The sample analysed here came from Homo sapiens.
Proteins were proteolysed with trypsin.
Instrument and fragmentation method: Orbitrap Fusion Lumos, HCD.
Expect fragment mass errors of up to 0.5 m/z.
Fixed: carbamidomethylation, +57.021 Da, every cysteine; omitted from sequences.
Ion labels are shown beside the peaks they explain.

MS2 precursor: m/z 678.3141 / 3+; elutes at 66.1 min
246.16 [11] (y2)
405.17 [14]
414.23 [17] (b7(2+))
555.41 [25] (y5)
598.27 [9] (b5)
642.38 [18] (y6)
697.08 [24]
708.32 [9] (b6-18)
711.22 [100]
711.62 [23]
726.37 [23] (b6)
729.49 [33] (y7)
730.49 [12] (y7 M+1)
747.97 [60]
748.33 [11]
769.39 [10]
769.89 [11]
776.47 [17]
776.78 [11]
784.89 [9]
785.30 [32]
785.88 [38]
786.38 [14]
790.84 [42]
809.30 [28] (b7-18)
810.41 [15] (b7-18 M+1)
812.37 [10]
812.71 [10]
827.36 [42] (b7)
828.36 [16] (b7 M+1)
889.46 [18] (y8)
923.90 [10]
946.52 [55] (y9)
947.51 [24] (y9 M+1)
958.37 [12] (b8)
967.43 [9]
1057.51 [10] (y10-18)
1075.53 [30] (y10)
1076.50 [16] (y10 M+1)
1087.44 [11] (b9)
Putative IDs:
  (+43.01)-AMHQSQTMEGCSSPIVVK (prob. 0.80)